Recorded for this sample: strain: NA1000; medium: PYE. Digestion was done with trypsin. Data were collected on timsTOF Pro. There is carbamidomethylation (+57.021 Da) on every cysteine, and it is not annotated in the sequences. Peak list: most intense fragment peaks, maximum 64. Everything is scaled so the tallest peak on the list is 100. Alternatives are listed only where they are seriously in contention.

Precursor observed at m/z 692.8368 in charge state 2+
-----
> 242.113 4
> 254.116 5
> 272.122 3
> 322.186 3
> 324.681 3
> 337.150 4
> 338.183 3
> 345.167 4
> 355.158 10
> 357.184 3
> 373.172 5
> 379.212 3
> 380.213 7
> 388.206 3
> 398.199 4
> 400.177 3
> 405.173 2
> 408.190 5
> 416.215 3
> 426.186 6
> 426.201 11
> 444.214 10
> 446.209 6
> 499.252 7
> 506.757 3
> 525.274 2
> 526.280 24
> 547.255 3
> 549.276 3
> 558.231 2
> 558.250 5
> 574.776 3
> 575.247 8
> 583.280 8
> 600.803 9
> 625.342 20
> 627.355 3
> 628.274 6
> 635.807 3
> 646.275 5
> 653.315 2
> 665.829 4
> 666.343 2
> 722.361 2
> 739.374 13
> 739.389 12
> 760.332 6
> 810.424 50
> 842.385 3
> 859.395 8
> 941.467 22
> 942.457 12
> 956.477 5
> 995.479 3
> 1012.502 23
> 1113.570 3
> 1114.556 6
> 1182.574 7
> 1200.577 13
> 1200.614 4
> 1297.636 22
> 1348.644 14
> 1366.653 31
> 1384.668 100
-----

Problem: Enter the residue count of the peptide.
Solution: The peptide has 13 residues.

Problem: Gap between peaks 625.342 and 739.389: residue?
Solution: The gap comes to 114.047. The residue that fits is asparagine (N), residue mass 114.043.

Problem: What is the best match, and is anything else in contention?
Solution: {"SPSTAMANVFGFR": "very high, 99%"}

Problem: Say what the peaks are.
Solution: 322.186 is y2, 379.212 is y3, 526.280 is y4, 625.342 is y5, 739.389 is y6, 810.424 is y7, 941.467 is y8, 1012.502 is y9, 506.757 is y9^2, 1113.570 is y10, 1200.577 is y11, 600.803 is y11^2, 1297.636 is y12, 272.122 is b3, 373.172 is b4, 444.214 is b5, 575.247 is b6, 646.275 is b7, 760.332 is b8, 859.395 is b9, 722.361 is y6-NH3, 995.479 is y9-NH3, 1182.574 is y11-H2O, 254.116 is b3-H2O, 355.158 is b4-H2O, 426.201 is b5-H2O, 628.274 is b7-H2O, 842.385 is b9-NH3, 416.215 is a5, 547.255 is a6, 1384.668 is precursor

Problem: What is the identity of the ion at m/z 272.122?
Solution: The ion b3 accounts for m/z 272.122: the first 3 residues (SPS), charge 1+.

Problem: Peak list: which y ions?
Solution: y2, y3, y4, y5, y6, y7, y8, y9, y10, y11 and y12.

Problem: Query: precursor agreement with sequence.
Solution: The calculated value is m/z 692.8375, and the resulting error is -1.1 ppm.